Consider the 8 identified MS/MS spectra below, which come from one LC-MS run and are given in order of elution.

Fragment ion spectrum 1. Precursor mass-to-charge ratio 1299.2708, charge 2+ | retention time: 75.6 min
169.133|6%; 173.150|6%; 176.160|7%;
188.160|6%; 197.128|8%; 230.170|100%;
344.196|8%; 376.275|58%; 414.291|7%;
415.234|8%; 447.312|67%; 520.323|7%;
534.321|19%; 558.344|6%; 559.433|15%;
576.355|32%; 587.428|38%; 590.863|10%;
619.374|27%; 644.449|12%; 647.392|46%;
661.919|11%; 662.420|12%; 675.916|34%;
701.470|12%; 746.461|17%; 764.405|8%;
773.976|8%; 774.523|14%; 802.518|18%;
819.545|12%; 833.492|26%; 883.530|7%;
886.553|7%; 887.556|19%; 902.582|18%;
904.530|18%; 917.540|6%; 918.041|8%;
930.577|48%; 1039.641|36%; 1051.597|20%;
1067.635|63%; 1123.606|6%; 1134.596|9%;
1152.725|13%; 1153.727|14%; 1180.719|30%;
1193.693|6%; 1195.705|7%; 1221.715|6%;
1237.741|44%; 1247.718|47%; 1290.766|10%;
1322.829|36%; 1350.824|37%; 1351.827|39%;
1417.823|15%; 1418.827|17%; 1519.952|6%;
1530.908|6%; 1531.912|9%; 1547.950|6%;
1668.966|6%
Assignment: [TMT6plex]-K[TMT6plex]GGTQHLGLPVFASVAEAK[TMT6plex], probability 99%
Molecular formula: C110[13C]12H200N27[15N]3O31
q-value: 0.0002
Protein: Succinate--CoA ligase [ADP/GDP-forming] subunit alpha, mitochondrial (Scsalpha1, Q94522)
Taxon: Drosophila melanogaster
Labelled peaks: [(169.133, "int. PV-CO"), (197.128, "int. PV"), (230.170, "whole tag"), (344.196, "int. PVF"), (376.275, "y1"), (415.234, "int. PVFA"), (447.312, "y2"), (558.344, "y3-H2O"), (559.433, "a1"), (576.355, "y3"), (587.428, "b1"), (644.449, "b2"), (647.392, "y4"), (675.916, "b9²⁺"), (701.470, "b3"), (746.461, "y5"), (773.976, "b11²⁺"), (774.523, "a4"), (802.518, "b4"), (833.492, "y6"), (902.582, "a5"), (904.530, "y7"), (917.540, "b14-H2O²⁺"), (918.041, "b14-H2O²⁺ M+1"), (930.577, "b5"), (1039.641, "a6"), (1051.597, "y8"), (1067.635, "b6"), (1152.725, "a7"), (1153.727, "a7 M+1"), (1180.719, "b7"), (1237.741, "b8"), (1247.718, "y10"), (1290.766, "precursor-NH3²⁺"), (1322.829, "a9"), (1350.824, "b9"), (1351.827, "b9 M+1"), (1417.823, "y12"), (1418.827, "y12 M+1"), (1530.908, "y13"), (1531.912, "y13 M+1")]

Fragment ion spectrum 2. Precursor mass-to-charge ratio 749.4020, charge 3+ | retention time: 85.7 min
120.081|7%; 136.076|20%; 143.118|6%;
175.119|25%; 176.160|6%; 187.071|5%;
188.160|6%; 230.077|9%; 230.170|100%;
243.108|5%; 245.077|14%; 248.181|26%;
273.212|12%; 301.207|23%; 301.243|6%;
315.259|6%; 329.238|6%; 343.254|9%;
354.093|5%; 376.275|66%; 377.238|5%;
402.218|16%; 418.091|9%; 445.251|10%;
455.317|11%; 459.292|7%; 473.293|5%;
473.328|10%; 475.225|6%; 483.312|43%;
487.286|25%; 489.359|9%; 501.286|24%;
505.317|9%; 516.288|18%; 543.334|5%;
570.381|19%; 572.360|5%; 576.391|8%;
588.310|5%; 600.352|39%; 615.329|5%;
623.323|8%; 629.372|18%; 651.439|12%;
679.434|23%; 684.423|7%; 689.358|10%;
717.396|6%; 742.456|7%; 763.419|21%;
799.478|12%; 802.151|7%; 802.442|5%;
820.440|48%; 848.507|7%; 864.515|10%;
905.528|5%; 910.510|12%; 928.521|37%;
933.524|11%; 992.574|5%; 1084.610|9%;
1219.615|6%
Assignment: [TMT6plex]-GDVVYGINDGVEGLIAGNVR, probability 99%
Molecular formula: C95[13C]4H161N26[15N]O32
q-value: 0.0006
Labelled peaks: [(136.076, "imm. Y"), (175.119, "y1"), (230.170, "whole tag"), (243.108, "int. AGN"), (402.218, "b2"), (445.251, "y4"), (473.293, "a3"), (501.286, "b3"), (516.288, "y5"), (572.360, "a4"), (600.352, "b4"), (629.372, "y6"), (742.456, "y7"), (763.419, "b5"), (799.478, "y8"), (820.440, "b6"), (905.528, "a7"), (910.510, "y9-H2O"), (928.521, "y9"), (933.524, "b7"), (1084.610, "y11"), (1219.615, "b10")]

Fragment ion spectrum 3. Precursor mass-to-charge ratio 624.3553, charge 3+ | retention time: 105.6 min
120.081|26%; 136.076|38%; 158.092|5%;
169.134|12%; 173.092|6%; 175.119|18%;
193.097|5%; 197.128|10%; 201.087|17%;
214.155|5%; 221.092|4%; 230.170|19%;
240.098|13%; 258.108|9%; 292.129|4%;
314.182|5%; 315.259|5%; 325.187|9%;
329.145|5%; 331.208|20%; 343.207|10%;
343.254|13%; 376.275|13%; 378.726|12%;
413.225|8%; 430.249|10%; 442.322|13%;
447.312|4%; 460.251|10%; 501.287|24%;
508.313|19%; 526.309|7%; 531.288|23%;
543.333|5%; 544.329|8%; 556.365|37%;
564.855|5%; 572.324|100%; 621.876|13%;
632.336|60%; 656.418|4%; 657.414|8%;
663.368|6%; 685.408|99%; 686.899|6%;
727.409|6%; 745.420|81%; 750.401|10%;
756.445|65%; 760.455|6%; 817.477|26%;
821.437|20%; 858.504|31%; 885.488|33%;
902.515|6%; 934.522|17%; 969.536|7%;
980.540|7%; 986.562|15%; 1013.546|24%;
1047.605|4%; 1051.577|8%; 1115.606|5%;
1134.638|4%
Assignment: [TMT6plex]-AEAALAEQILTAEGVR, probability 99%
Molecular formula: C78[13C]4H140N21[15N]O27
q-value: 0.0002
Protein: Uncharacterized protein, isoform D (CG15655, Q9W2L7)
Taxon: Drosophila melanogaster
Labelled peaks: [(158.092, "y1-NH3"), (173.092, "int. TA"), (175.119, "y1"), (201.087, "int. EA"), (230.170, "whole tag"), (240.098, "int. EQ-H2O"), (258.108, "int. EQ"), (314.182, "y3-NH3"), (329.145, "int. AEQ"), (331.208, "y3"), (430.249, "b2"), (460.251, "y4"), (501.287, "b3"), (531.288, "y5"), (544.329, "a4"), (572.324, "b4"), (632.336, "y6"), (657.414, "a5"), (685.408, "b5"), (727.409, "y7-H2O"), (745.420, "y7"), (756.445, "b6"), (858.504, "y8"), (885.488, "b7"), (969.536, "y9-NH3"), (986.562, "y9"), (1013.546, "b8"), (1115.606, "y10")]

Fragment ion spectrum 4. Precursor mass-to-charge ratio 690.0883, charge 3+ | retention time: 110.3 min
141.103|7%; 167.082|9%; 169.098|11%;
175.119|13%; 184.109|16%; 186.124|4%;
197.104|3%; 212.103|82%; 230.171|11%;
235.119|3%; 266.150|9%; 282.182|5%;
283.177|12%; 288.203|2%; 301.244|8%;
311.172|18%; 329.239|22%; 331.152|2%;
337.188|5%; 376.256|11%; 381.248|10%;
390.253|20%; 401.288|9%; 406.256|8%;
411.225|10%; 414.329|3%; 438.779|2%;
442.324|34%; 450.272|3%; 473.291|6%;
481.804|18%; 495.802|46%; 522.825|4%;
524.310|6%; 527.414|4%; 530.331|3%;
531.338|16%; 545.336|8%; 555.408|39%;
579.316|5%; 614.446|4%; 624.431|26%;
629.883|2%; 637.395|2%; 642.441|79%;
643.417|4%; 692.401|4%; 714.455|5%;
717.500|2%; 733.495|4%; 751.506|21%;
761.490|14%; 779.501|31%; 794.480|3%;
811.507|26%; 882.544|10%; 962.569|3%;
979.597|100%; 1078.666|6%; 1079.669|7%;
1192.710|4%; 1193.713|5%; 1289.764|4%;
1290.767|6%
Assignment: [TMT6plex]-VLISHPNVPAPALELLR, probability 99%
Molecular formula: C93[13C]4H163N24[15N]O24
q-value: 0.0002
Protein: Glyoxylate reductase/hydroxypyruvate reductase (CCG31673, Q9VII9)
Taxon: Drosophila melanogaster
Labelled peaks: [(141.103, "int. PA-CO"), (169.098, "int. PA"), (175.119, "y1"), (184.109, "int. PN-CO"), (212.103, "int. PN"), (230.171, "whole tag"), (235.119, "int. HP"), (266.150, "int. PAP"), (282.182, "int. PAL"), (288.203, "y2"), (301.244, "a1"), (311.172, "int. PNV"), (329.239, "b1"), (337.188, "int. PAPA"), (381.248, "b5-H2O²⁺"), (390.253, "b5²⁺"), (401.288, "y3"), (406.256, "y7²⁺"), (411.225, "int. PALE"), (414.329, "a2"), (438.779, "b6²⁺"), (442.324, "b2"), (450.272, "int. PAPAL"), (495.802, "b7²⁺"), (524.310, "int. PALEL"), (527.414, "a3"), (530.331, "y4"), (545.336, "b8²⁺"), (555.408, "b3"), (579.316, "int. PAPALE"), (614.446, "a4"), (624.431, "b4-H2O"), (637.395, "int. PALELL"), (642.441, "b4"), (643.417, "y5"), (714.455, "y6"), (751.506, "a5"), (761.490, "b5-H2O"), (779.501, "b5"), (794.480, "y7-NH3"), (811.507, "y7"), (882.544, "y8"), (962.569, "y9-NH3"), (979.597, "y9"), (1078.666, "y10"), (1079.669, "y10 M+1"), (1192.710, "y11"), (1193.713, "y11 M+1"), (1289.764, "y12"), (1290.767, "y12 M+1")]

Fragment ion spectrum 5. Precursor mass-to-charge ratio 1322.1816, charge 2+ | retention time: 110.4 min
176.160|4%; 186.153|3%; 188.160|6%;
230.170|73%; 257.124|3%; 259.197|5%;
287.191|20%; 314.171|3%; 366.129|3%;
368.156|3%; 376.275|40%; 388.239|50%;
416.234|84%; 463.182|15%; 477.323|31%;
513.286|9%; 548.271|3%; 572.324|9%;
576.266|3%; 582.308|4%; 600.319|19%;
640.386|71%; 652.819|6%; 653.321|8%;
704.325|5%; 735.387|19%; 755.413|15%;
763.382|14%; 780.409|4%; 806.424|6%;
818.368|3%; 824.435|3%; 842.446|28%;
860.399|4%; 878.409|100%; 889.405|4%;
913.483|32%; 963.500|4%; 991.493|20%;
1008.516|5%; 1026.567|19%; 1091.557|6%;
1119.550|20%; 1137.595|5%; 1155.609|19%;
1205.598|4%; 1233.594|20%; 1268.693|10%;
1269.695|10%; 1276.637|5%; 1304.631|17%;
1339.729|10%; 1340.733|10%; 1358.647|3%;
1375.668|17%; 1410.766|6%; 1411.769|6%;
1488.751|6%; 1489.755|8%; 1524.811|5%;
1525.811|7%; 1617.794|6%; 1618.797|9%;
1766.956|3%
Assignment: [TMT6plex]-GEPSYDLQNAAIEIASDYTK[TMT6plex], probability 99%
Molecular formula: C111[13C]8H185N25[15N]2O40
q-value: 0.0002
Labelled peaks: [(230.170, "whole tag"), (257.124, "int. NAA"), (259.197, "a1"), (287.191, "b1"), (314.171, "int. AIE"), (366.129, "int. SYD"), (376.275, "y1"), (388.239, "a2"), (416.234, "b2"), (463.182, "int. PSYD"), (477.323, "y2"), (513.286, "b3"), (572.324, "a4"), (576.266, "int. PSYDL"), (582.308, "b4-H2O"), (600.319, "b4"), (640.386, "y3"), (704.325, "int. PSYDLQ"), (735.387, "a5"), (755.413, "y4"), (763.382, "b5"), (824.435, "y5-H2O"), (842.446, "y5"), (860.399, "b6-H2O"), (878.409, "b6"), (913.483, "y6"), (963.500, "a7"), (991.493, "b7"), (1026.567, "y7"), (1091.557, "a8"), (1119.550, "b8"), (1137.595, "y8-H2O"), (1155.609, "y8"), (1205.598, "a9"), (1233.594, "b9"), (1268.693, "y9"), (1269.695, "y9 M+1"), (1276.637, "a10"), (1304.631, "b10"), (1339.729, "y10"), (1340.733, "y10 M+1"), (1358.647, "b11-NH3"), (1375.668, "b11"), (1410.766, "y11"), (1411.769, "y11 M+1"), (1488.751, "b12"), (1489.755, "b12 M+1"), (1524.811, "y12"), (1525.811, "y12 M+1"), (1617.794, "b13"), (1618.797, "b13 M+1")]

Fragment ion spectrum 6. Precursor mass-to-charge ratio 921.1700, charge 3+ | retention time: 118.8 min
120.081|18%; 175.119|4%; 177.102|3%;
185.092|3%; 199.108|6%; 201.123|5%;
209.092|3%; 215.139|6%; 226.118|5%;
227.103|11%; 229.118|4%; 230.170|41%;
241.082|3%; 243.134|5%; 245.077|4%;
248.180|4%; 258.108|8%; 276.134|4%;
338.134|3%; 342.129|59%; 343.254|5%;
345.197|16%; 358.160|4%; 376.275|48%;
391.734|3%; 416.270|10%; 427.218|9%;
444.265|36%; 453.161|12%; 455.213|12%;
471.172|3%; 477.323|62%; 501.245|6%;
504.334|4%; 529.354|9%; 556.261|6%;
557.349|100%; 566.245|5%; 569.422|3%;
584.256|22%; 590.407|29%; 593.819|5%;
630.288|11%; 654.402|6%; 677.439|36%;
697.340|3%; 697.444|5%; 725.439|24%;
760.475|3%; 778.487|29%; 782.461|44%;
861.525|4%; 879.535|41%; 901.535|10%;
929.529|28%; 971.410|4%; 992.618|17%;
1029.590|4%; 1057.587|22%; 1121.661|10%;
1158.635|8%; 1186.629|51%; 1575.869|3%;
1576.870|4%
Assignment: [TMT6plex]-DVLPAGFQEPEDLEITTSLTK[TMT6plex], probability 99%
Molecular formula: C118[13C]8H203N25[15N]2O41
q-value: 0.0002
Protein: GH08941p (qsm, Q7K3W4)
Taxon: Drosophila melanogaster
Labelled peaks: [(120.081, "imm. F"), (199.108, "int. EP-CO"), (201.123, "int. SL"), (209.092, "int. EP-H2O"), (215.139, "int. IT"), (226.118, "int. PAG"), (227.103, "int. EP"), (229.118, "int. DL"), (230.170, "whole tag"), (243.134, "int. LE"), (245.077, "int. ED"), (258.108, "int. QE"), (276.134, "int. FQ"), (342.129, "int. PED"), (345.197, "b1"), (358.160, "int. EDL"), (376.275, "y1"), (416.270, "a2"), (444.265, "b2"), (455.213, "int. PEDL"), (471.172, "int. EPED"), (477.323, "y2"), (501.245, "int. PAGFQ"), (529.354, "a3"), (557.349, "b3"), (584.256, "int. PEDLE"), (590.407, "y3"), (630.288, "int. PAGFQE"), (654.402, "b4"), (677.439, "y4"), (697.340, "int. PEDLEI"), (697.444, "a5"), (725.439, "b5"), (760.475, "y5-H2O"), (778.487, "y5"), (782.461, "b6"), (861.525, "y6-H2O"), (879.535, "y6"), (901.535, "a7"), (929.529, "b7"), (992.618, "y7"), (1029.590, "a8"), (1057.587, "b8"), (1121.661, "y8"), (1158.635, "a9"), (1186.629, "b9"), (1575.869, "y12"), (1576.870, "y12 M+1")]

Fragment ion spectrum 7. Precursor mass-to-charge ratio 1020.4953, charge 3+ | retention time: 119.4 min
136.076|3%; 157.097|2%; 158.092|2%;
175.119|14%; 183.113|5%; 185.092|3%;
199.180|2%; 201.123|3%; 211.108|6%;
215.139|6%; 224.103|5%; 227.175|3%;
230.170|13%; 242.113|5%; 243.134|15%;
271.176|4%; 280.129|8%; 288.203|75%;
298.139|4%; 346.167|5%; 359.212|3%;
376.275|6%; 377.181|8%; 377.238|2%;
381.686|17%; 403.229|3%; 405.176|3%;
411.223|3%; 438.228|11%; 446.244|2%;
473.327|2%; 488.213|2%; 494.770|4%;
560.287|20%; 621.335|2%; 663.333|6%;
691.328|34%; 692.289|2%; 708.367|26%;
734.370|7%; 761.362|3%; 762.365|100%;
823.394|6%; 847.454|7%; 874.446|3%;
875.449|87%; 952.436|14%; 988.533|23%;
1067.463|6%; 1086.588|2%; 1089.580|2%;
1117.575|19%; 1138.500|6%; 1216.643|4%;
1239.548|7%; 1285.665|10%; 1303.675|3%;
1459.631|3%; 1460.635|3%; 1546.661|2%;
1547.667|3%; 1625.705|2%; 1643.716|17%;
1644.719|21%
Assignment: [TMT6plex]-ESNMAILEVSLPSGYTADEDSFADIR, probability 99%
Molecular formula: C129[13C]4H208N31[15N]O48S
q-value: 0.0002
Labelled peaks: [(136.076, "imm. Y"), (157.097, "int. PS-CO"), (158.092, "y1-NH3"), (175.119, "y1"), (183.113, "int. SL-H2O"), (185.092, "int. PS"), (199.180, "int. IL-CO"), (201.123, "int. SL"), (215.139, "int. LE-CO"), (224.103, "int. PSG-H2O"), (227.175, "int. IL"), (230.170, "whole tag"), (242.113, "int. PSG"), (243.134, "int. LE"), (271.176, "y2-NH3"), (288.203, "y2"), (359.212, "b1"), (403.229, "y3"), (405.176, "int. PSGY"), (446.244, "b2"), (560.287, "b3"), (621.335, "y5"), (663.333, "a4"), (691.328, "b4"), (708.367, "y6"), (734.370, "a5"), (762.365, "b5"), (823.394, "y7"), (847.454, "a6"), (875.449, "b6"), (952.436, "y8"), (988.533, "b7"), (1067.463, "y9"), (1089.580, "a8"), (1117.575, "b8"), (1138.500, "y10"), (1216.643, "b9"), (1239.548, "y11"), (1285.665, "b10-H2O"), (1303.675, "b10"), (1459.631, "y13"), (1460.635, "y13 M+1"), (1546.661, "y14"), (1547.667, "y14 M+1"), (1625.705, "y15-H2O"), (1643.716, "y15"), (1644.719, "y15 M+1")]

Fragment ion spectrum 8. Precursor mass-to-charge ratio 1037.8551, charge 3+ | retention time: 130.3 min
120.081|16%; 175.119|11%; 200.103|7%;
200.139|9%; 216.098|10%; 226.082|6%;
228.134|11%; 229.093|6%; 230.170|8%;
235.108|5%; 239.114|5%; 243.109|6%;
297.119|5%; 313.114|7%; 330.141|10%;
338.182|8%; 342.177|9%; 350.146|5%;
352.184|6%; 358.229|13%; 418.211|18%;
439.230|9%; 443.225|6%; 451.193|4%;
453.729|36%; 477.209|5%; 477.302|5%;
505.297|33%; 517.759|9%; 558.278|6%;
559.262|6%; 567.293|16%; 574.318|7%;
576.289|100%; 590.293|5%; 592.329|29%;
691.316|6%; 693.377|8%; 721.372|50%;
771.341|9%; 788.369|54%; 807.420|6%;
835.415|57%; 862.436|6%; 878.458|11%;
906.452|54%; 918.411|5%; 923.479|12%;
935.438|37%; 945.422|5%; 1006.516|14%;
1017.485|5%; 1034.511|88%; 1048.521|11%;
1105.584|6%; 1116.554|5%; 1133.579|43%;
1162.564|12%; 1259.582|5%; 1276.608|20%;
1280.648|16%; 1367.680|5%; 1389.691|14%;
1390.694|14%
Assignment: [TMT6plex]-GAFSENAQVFSQNLLNNIFPDHTYR, probability 99%
Molecular formula: C137[13C]4H208N37[15N]O42
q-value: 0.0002
Protein: Presequence protease, mitochondrial (CG3107, Q9V9E3)
Taxon: Drosophila melanogaster
Labelled peaks: [(120.081, "imm. F"), (175.119, "y1"), (200.103, "int. AQ"), (200.139, "int. QV-CO"), (216.098, "int. SQ"), (228.134, "int. QV"), (229.093, "int. NN"), (230.170, "whole tag"), (235.108, "int. FS"), (239.114, "int. HT"), (243.109, "int. QN"), (330.141, "int. SQN"), (338.182, "y2"), (342.177, "int. LNN"), (350.146, "int. PDH"), (358.229, "b2"), (439.230, "y3"), (443.225, "int. SQNL"), (451.193, "int. PDHT"), (477.209, "int. FSQN"), (477.302, "a3"), (505.297, "b3"), (558.278, "y4-H2O"), (559.262, "y4-NH3"), (574.318, "b4-H2O"), (576.289, "y4"), (592.329, "b4"), (691.316, "y5"), (693.377, "a5"), (721.372, "b5"), (771.341, "y6-NH3"), (788.369, "y6"), (807.420, "a6"), (835.415, "b6"), (878.458, "a7"), (906.452, "b7"), (918.411, "y7-NH3"), (935.438, "y7"), (1006.516, "a8"), (1017.485, "b8-NH3"), (1034.511, "b8"), (1048.521, "y8"), (1105.584, "a9"), (1116.554, "b9-NH3"), (1133.579, "b9"), (1162.564, "y9"), (1259.582, "y10-NH3"), (1276.608, "y10"), (1280.648, "b10"), (1367.680, "b11"), (1389.691, "y11"), (1390.694, "y11 M+1")]

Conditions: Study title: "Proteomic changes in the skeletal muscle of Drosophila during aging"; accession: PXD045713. Sample from Drosophila melanogaster. Sample details: run type: fraction series; strain: w1118; material: thorax (skeletal muscle), male; mixed conditions: age 1 week and 8 weeks; fraction: 11. Peptides were produced with trypsin as the protease. MS instrument: Orbitrap Fusion | fragmentation: HCD.